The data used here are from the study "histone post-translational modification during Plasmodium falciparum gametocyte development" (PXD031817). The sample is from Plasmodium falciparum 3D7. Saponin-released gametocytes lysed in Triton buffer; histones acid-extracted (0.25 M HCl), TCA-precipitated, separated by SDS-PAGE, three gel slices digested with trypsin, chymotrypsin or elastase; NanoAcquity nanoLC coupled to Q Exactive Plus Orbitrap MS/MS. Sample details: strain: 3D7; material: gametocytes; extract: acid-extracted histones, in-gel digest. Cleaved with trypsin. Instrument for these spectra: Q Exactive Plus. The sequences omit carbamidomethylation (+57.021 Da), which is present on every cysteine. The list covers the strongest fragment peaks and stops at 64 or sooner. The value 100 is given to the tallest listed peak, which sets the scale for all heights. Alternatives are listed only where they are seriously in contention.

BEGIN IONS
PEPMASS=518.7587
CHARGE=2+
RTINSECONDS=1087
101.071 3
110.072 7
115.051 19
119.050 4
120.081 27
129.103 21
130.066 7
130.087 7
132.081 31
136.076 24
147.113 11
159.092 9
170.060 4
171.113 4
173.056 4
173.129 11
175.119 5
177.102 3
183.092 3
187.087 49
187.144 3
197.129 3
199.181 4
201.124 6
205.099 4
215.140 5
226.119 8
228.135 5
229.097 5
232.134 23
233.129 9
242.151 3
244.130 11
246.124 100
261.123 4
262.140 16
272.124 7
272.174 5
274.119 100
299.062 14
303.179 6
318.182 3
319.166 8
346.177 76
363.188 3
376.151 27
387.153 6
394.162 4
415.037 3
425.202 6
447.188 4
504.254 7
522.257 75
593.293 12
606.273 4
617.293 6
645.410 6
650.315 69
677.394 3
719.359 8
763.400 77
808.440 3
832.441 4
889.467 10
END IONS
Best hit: SWIGAPYDK (confident, 99%)
Chemical formula: C49H69N11O14 | Monoisotopic mass: 1035.5025 Da | Precursor mass error: +0.3 ppm | Explained intensity: 58% | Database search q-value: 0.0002 | Measured neutral mass: 1035.503 Da | Order not fixed by the main ion series: S1-W2
Matched peaks: 129.103: y1-H2O | 130.087: y1-NH3 | 136.076: Y immonium | 147.113: y1 | 159.092: W immonium | 171.113: int. IG | 226.119: int. GAP | 233.129: int. PY-CO | 242.151: int. IGA | 244.130: y2-H2O | 246.124: a2 | 261.123: int. PY | 262.140: y2 | 274.119: b2 | 376.151: int. PYD | 425.202: y3 | 447.188: int. APYD | 522.257: y4 | 593.293: y5 | 650.315: y6 | 763.400: y7